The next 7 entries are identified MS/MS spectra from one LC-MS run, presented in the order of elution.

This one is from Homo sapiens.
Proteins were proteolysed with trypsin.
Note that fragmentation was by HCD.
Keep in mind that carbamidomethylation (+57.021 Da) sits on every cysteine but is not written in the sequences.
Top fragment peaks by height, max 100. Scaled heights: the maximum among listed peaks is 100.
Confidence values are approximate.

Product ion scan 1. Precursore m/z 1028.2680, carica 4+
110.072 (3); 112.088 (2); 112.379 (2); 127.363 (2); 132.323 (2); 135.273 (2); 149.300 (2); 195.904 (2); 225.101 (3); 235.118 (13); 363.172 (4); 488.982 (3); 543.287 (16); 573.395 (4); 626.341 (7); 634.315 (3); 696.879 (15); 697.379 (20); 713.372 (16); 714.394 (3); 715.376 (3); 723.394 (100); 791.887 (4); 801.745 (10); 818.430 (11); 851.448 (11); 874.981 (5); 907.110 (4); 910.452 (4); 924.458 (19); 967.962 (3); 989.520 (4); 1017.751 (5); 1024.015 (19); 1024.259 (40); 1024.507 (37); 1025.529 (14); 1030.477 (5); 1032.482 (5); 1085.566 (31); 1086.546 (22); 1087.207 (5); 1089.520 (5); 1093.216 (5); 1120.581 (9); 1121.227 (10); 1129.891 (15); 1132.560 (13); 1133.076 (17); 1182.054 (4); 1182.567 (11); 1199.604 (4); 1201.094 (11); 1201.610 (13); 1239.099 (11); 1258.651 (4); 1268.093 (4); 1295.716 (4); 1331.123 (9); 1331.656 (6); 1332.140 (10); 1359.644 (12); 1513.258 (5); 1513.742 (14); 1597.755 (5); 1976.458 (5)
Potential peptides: {"SWSRPVPGGQNTGGSQLHSENSVIGQGPPLPHQPPPAWR": 0.90}
Chemical formula: C181H273N57O54
Error: +1.5 ppm
Protein: SH2 domain-containing protein 2A (SH2D2A, Q9NP31)
Position in protein: 325-363
Neutral mass: 4109.043 Da
Explained peaks: 110.07: Imm-H; 112.09: Imm-R-NH3; 235.12: PH internal; 543.29: y9++; 626.34: y5; 634.32: b12++; 696.88: y12++; 697.38: y12++ 13C; 713.37: b6; 723.39: y6; 851.45: y7; 910.45: y25+++; 924.46: b9; 1024.02: prec-NH3++++; 1024.26: prec-NH3++++ 13C; 1024.51: prec-NH3++++ 13C2; 1085.57: y9; 1087.21: b32+++; 1129.89: b33+++; 1132.56: y21++; 1182.05: b23++; 1201.09: y22++; 1295.72: y11; 1331.12: b26++; 1359.64: b27++; 1513.26: b30++

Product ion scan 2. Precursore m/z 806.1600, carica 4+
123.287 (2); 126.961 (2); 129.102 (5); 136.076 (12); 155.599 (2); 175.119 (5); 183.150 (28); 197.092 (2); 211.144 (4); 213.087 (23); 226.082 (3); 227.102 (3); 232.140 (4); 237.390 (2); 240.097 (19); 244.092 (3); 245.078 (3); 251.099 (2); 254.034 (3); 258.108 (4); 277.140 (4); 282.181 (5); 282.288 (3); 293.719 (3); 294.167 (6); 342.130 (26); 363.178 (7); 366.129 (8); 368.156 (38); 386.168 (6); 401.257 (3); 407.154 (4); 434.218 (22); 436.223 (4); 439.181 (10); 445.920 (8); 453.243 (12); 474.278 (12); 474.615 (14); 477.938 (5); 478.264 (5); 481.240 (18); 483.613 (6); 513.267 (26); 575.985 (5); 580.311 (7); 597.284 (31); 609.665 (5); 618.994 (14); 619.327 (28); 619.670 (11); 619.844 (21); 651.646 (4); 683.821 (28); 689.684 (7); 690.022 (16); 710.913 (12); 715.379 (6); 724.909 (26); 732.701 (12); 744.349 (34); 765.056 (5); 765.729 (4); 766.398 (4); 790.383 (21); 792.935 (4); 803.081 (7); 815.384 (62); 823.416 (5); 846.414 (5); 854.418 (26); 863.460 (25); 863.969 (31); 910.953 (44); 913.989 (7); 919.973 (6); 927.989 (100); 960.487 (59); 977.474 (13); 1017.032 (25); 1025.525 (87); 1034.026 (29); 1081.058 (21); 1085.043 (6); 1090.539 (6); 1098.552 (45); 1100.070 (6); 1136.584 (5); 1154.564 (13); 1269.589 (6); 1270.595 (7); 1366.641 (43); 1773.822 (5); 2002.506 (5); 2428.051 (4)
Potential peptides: {"HRPAPRPKPSNPIYNEPDEPIAFYAMGR selected as M+1": 0.90}
Chemical formula: C145H218N42O40S
Protein: SH2 domain-containing protein 2A (SH2D2A, Q9NP31)
Position in protein: 267-294
Neutral mass: 3220.611 Da (M+1 peak)
Explained peaks: 136.08: Imm-Y; 175.12: y1; 183.15: PI-CO internal; 211.14: PI internal; 213.09: PD internal; 226.08: NE-H2O internal; 227.10: EP internal; 232.14: y2; 244.09: NE internal; 245.08: DE internal; 277.14: b2-NH3; 282.18: PIA internal; 294.17: b2; 342.13: EPD internal; 363.18: y3; 407.15: YNE internal; 434.22: y4; 439.18: PDEP internal; 445.92: b12+++; 483.61: b13+++; 513.27: y9++; 575.99: b15+++; 597.28: y5; 618.99: b16+++; 619.33: b16+++ 13C; 619.84: b11++; 683.82: y12++; 689.68: b18+++; 690.02: b18+++ 13C; 724.91: b13++; 732.70: b19+++; 744.35: y6; 765.06: b20+++; 815.38: y7; 863.46: b15++; 863.97: b15++ 13C; 927.99: b16++; 1025.53: y9; 1034.03: b18++; 1098.55: b19++; 1154.56: y10; 1269.59: y11; 1270.60: y11 13C; 1366.64: y12

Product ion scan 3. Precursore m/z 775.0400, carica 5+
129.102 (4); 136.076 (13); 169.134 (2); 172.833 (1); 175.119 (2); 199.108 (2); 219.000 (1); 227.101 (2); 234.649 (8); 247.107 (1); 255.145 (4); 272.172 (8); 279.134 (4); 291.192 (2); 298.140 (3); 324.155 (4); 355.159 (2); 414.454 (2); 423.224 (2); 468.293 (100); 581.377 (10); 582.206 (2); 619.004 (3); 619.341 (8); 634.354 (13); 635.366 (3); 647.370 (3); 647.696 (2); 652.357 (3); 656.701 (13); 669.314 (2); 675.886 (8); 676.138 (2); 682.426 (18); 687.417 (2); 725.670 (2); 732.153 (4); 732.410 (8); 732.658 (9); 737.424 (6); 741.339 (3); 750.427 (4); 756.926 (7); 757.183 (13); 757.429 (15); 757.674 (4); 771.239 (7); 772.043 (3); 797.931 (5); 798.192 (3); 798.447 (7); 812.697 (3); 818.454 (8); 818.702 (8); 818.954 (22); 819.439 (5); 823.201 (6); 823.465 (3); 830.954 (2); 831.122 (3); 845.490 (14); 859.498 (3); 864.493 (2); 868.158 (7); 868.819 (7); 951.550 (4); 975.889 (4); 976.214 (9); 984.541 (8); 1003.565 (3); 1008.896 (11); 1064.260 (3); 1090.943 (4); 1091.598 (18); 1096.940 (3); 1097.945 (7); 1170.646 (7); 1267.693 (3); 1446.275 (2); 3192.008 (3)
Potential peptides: {"[Acetyl]-EGAGEKEPSQLLRPKPPIPAKPQLPPEVYTIPVPR": 0.90}
Chemical formula: C178H288N46O50
Error: +5.9 ppm
Protein: SH2 domain-containing protein 2A (SH2D2A, Q9NP31)
Position in protein: 232-266
Neutral mass: 3870.164 Da
Explained peaks: 136.08: Imm-Y; 175.12: y1; 234.65: y4++; 255.15: y2-NH3; 272.17: y2; 291.19: y5++; 324.16: PPE internal; 423.22: PPEV internal; 468.29: y4; 581.38: y5; 634.35: y11++; 682.43: y6; 831.12: b23+++; 845.49: y7; 868.82: b24+++; 951.55: y17++; 1170.65: y10; 1267.69: y11

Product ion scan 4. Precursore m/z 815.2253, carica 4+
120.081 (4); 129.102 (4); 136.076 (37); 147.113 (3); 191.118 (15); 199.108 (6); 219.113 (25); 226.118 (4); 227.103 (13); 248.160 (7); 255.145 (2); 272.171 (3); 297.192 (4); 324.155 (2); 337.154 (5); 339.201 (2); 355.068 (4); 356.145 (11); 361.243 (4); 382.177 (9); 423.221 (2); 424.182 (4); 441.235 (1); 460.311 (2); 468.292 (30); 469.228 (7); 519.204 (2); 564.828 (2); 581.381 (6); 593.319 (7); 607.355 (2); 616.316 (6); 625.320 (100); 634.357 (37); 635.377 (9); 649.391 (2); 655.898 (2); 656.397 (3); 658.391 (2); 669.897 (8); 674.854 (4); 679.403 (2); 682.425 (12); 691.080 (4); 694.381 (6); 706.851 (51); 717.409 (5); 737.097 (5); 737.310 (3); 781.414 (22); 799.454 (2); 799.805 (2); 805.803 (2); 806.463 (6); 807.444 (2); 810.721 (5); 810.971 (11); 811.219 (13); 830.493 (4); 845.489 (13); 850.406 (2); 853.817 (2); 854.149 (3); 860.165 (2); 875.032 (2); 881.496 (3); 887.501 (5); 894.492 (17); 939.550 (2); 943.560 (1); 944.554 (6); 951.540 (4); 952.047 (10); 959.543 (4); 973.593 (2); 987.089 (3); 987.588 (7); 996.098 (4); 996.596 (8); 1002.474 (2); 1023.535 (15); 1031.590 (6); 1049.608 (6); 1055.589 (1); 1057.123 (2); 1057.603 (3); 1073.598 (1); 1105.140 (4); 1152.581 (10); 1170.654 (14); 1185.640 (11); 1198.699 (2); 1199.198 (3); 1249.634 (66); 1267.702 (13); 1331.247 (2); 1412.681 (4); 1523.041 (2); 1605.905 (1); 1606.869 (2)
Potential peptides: {"EPSQLLRPKPPIPAKPQLPPEVYTIPVPR": 0.99}
Chemical formula: C153H249N39O39
Error: +0.6 ppm
Protein: SH2 domain-containing protein 2A (SH2D2A, Q9NP31)
Position in protein: 238-266
Neutral mass: 3256.872 Da
Explained peaks: 136.08: Imm-Y; 199.11: a2; 227.10: b2; 255.15: y2-NH3; 272.17: y2; 297.19: PAK internal; 324.16: PPE internal; 339.20: PQL internal; 423.22: PPEV internal; 424.18: b4-H2O; 468.29: y4; 564.83: b10-H2O++; 581.38: y5; 634.36: y11++; 669.90: b12-H2O++; 682.43: y6; 737.10: y20+++; 807.44: b7-NH3; 810.72: prec-H2O++++; 810.97: prec-NH3++++; 811.22: prec-NH3++++ 13C; 845.49: y7; 939.55: b17++; 944.55: y8; 951.54: y17++; 987.09: b18-H2O++; 987.59: b18-NH3++; 996.10: b18++; 996.60: b18++ 13C; 1031.59: b9-H2O; 1049.61: b9; 1055.59: y9-H2O; 1073.60: y9; 1105.14: y20++; 1170.65: y10; 1198.70: b22-NH3++; 1199.20: b22-NH3++ 13C; 1267.70: y11; 1605.91: y14

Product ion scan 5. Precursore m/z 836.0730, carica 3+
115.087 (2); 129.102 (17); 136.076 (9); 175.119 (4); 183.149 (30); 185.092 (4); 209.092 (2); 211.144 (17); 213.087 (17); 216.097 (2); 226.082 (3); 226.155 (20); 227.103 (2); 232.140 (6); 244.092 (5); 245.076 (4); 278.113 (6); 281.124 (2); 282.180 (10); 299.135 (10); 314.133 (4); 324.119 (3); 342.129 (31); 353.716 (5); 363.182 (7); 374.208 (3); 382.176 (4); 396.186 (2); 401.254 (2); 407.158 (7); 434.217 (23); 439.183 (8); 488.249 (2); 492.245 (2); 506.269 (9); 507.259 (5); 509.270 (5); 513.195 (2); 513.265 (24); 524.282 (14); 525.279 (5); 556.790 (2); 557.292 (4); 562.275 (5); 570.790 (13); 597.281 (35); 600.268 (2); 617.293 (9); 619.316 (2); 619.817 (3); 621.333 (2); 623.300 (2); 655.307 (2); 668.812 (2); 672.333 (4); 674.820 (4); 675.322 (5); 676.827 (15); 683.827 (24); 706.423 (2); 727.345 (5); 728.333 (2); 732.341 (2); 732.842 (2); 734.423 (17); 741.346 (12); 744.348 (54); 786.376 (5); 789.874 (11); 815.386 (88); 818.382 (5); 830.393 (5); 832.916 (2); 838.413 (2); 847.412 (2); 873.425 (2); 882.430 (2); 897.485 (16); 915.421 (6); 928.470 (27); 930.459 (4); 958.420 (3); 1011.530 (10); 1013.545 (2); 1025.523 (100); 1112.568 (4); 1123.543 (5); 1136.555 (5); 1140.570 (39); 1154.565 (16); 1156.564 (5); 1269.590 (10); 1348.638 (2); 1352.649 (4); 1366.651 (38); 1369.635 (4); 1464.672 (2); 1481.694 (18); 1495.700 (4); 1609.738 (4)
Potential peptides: {"PKPSNPIYNEPDEPIAFYAMGR": 0.99}
Chemical formula: C114H168N28O34S
Error: -1.1 ppm
Protein: SH2 domain-containing protein 2A (SH2D2A, Q9NP31)
Position in protein: 273-294
Neutral mass: 2505.197 Da
Explained peaks: 136.08: Imm-Y; 175.12: y1; 183.15: PI-CO internal; 185.09: PS internal; 209.09: EP-H2O internal; 211.14: PI internal; 213.09: PD internal; 216.10: NE-CO internal; 226.08: NE-H2O internal; 226.16: b2; 227.10: EP internal; 232.14: y2; 244.09: NE internal; 245.08: DE internal; 278.11: YN internal; 281.12: PSN-H2O internal; 282.18: PIA internal; 299.14: PSN internal; 324.12: EPD-H2O internal; 342.13: EPD internal; 363.18: y3; 374.21: PIY internal; 382.18: AFY internal; 396.19: PSNP internal; 407.16: YNE internal; 434.22: y4; 439.18: PDEP internal; 488.25: NPIY internal; 506.27: b9++; 507.26: b5-NH3; 509.27: PSNPI internal; 513.27: y9++; 524.28: b5; 562.28: b10-NH3++; 570.79: b10++; 597.28: y5; 617.29: PIYNE internal; 619.32: b11++; 621.33: b6; 623.30: PDEPIA internal; 672.33: PSNPIY internal; 674.82: y12-H2O++; 675.32: y12-H2O++ 13C; 676.83: b12++; 683.83: y12++; 706.42: a7; 732.34: b13-H2O++; 732.84: b13-NH3++; 734.42: b7; 741.35: b13++; 744.35: y6; 789.87: b14++; 815.39: y7; 830.39: prec-NH3+++; 873.43: b16-NH3++; 897.49: b8; 928.47: y8; 1011.53: b9; 1025.52: y9; 1112.57: a10; 1123.54: b10-NH3; 1136.56: y10-H2O; 1140.57: b10; 1154.57: y10; 1269.59: y11; 1348.64: y12-H2O; 1352.65: b12; 1366.65: y12; 1464.67: b13-NH3; 1481.69: b13; 1495.70: y13; 1609.74: y14

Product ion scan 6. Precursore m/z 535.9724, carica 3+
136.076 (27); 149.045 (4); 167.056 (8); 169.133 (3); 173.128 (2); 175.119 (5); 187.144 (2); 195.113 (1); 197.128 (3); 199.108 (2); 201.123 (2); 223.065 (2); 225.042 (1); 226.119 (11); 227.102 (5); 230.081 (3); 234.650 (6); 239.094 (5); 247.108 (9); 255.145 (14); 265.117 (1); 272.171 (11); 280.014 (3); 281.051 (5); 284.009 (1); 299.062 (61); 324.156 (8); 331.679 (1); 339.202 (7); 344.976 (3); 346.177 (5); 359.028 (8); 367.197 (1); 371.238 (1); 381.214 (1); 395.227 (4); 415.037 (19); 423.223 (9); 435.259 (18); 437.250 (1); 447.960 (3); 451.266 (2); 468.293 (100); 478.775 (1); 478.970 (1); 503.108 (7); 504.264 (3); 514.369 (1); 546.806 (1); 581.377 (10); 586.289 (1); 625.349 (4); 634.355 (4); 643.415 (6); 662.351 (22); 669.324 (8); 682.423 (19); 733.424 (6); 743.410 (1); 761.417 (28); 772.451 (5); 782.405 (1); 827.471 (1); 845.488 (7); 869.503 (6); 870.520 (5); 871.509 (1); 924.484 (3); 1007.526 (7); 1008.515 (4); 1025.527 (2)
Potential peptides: {"PQLPPEVYTIPVPR": 0.99}
Chemical formula: C76H120N18O20
Error: +1.7 ppm
Protein: SH2 domain-containing protein 2A (SH2D2A, Q9NP31)
Position in protein: 253-266
Neutral mass: 1604.895 Da
Explained peaks: 136.08: Imm-Y; 169.13: PV-CO internal; 175.12: y1; 195.11: PP internal; 197.13: PV internal; 199.11: PE-CO internal; 226.12: b2; 227.10: PE internal; 234.65: y4++; 247.11: YT-H2O internal; 255.15: y2-NH3; 265.12: YT internal; 272.17: y2; 324.16: PPE internal; 339.20: b3; 371.24: y3; 423.22: PPEV internal; 451.27: y4-NH3; 468.29: y4; 581.38: y5; 586.29: PPEVY internal; 625.35: y11-H2O++; 634.36: y11++; 662.35: b6; 682.42: y6; 733.42: a7; 743.41: b7-H2O; 761.42: b7; 827.47: y7-H2O; 845.49: y7; 924.48: b8; 1007.53: b9-H2O; 1025.53: b9

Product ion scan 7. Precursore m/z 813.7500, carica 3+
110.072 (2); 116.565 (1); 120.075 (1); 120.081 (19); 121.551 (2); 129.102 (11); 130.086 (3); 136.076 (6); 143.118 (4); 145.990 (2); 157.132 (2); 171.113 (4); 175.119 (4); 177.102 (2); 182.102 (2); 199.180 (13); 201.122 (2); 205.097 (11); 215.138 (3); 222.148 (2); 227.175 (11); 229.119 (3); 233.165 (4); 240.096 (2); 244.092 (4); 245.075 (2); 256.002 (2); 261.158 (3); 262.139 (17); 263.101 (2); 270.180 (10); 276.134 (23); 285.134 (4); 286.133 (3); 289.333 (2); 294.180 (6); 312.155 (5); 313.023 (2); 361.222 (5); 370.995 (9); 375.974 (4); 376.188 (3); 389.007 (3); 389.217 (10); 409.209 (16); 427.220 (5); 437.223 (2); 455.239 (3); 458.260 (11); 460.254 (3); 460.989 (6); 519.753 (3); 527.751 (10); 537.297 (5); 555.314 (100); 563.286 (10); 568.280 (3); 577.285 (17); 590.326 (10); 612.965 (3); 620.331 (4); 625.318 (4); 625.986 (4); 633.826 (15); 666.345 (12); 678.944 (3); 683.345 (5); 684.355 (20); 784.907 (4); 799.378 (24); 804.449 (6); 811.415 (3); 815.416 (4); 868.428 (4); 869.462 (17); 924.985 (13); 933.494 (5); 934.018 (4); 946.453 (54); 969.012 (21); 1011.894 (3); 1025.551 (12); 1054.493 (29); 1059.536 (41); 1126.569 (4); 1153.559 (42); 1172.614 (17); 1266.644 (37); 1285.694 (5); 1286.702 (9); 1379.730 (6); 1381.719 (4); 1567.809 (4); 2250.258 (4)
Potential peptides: {"FHGILDQGEGVLIIFDEPPVDK selected as M+1": 0.90}
Chemical formula: C113H172N26O34
Protein: 26S proteasome non-ATPase regulatory subunit 11 (PSMD11, O00231)
Position in protein: 374-395
Neutral mass: 2438.228 Da (M+1 peak)
Explained peaks: 110.07: Imm-H; 120.08: Imm-F; 129.10: y1-H2O; 130.09: y1-NH3; 143.12: GI-CO internal; 171.11: GI internal; 199.18: IL-CO internal; 201.12: LD-CO internal; 227.18: IL internal; 229.12: LD internal; 233.17: IF-CO internal; 244.09: DQ internal; 245.08: DE internal; 261.16: IF internal; 262.14: y2; 263.10: FD internal; 270.18: GVL internal; 285.13: b2; 294.18: PPV internal; 312.16: PVD internal; 376.19: IFD internal; 409.21: PPVD internal; 455.24: b4; 458.26: y4; 527.75: b10++; 537.30: y5-H2O; 555.31: y5; 568.28: b11-H2O++; 577.29: b11++; 625.32: b12-NH3++; 633.83: b12++; 666.35: y6-H2O; 683.35: b6; 684.36: y6; 799.38: y7; 811.42: b7; 868.43: b8; 946.45: y8; 1054.49: b10; 1059.54: y9; 1153.56: b11; 1172.61: y10; 1266.64: b12; 1285.69: y11; 1286.70: y11 13C; 1379.73: b13